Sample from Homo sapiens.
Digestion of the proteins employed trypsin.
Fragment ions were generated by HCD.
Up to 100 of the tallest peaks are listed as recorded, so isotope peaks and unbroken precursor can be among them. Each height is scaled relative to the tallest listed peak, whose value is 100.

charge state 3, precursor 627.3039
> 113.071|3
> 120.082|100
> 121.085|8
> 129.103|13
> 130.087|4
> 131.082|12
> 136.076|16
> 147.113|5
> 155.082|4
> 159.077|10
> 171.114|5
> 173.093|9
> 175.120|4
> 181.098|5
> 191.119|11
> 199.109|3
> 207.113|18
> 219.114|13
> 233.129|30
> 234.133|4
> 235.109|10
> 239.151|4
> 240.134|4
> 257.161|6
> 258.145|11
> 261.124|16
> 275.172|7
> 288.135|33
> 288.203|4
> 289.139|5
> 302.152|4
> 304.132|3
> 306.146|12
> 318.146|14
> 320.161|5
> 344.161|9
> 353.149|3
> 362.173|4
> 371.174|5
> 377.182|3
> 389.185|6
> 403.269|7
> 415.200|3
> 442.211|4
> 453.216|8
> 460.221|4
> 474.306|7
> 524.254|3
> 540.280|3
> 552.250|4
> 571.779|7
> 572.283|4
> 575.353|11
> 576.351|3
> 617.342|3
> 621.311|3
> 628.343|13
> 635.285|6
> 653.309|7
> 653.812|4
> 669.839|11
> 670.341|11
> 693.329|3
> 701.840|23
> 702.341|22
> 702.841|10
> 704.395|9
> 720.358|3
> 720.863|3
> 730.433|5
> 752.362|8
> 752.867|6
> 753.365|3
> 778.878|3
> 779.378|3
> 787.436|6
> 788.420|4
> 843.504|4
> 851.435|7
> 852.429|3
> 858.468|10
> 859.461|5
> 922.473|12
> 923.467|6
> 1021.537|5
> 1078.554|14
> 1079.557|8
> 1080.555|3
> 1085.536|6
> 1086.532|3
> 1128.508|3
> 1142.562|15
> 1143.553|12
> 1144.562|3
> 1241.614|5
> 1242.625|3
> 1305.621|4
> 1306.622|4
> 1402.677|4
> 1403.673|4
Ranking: {"ASFATPYGYAM[Oxidation]ETAKQK": 0.99}
Modifications: oxidation on M11; Elemental formula: C84H126N20O27S; Monoisotopic mass: 1878.8822 Da; Precursor error: +4.1 ppm; Explained intensity: 84%; Bond coverage: 15 of 16
Ions assigned: 120.08 imm. F, 121.09 imm. F isotope, 129.10 y1-H2O, 130.09 y1-NH3, 131.08 a2, 136.08 imm. Y, 147.11 y1, 155.08 internal AT-H2O, 159.08 b2, 171.11 internal TP-CO, 173.09 internal AT, 181.10 internal TP-H2O, 191.12 internal FA-CO, 199.11 internal TP, 207.11 internal SF-CO, 219.11 internal FA, 233.13 internal PY-CO, 234.13 internal PY-CO isotope, 235.11 internal SF, 257.16 y2-H2O, 258.15 y2-NH3, 261.12 internal PY, 275.17 y2, 288.14 b3-H2O, 289.14 b3-H2O isotope, 302.15 internal FAT-H2O, 306.15 b3, 318.15 internal PYG, 320.16 internal FAT, 344.16 internal TPY-H2O, 362.17 internal TPY, 377.18 b4, 403.27 y3, 460.22 b5-H2O, 474.31 y4, 552.25 internal PYGYA, 571.78 y10 2+, 572.28 y10 2+ isotope, 575.35 y5, 576.35 y5 isotope, 621.31 y11-CH4SO 2+, 653.31 y11 2+, 653.81 y11 2+ isotope, 669.84 y12-CH4SO 2+, 670.34 y12-CH4SO 2+ isotope, 693.33 y12-NH3 2+, 701.84 y12 2+, 702.34 y12 2+ isotope, 702.84 y12 2+ 2nd isotope, 704.40 y6, 752.36 y13 2+, 752.87 y13 2+ isotope, 753.37 y13 2+ 2nd isotope, 778.88 y14-H2O 2+, 779.38 y14-NH3 2+, 787.44 y7-CH4SO, 851.44 y7, 858.47 y8-CH4SO, 922.47 y8, 1021.54 y9-CH4SO, 1078.55 y10-CH4SO, 1079.56 y10-CH4SO isotope, 1080.56 y10-CH4SO 2nd isotope, 1085.54 y9, 1086.53 y9 isotope, 1142.56 y10, 1241.61 y11-CH4SO, 1242.63 y11-CH4SO isotope, 1305.62 y11, 1306.62 y11 isotope, 1402.68 y12, 1403.67 y12 isotope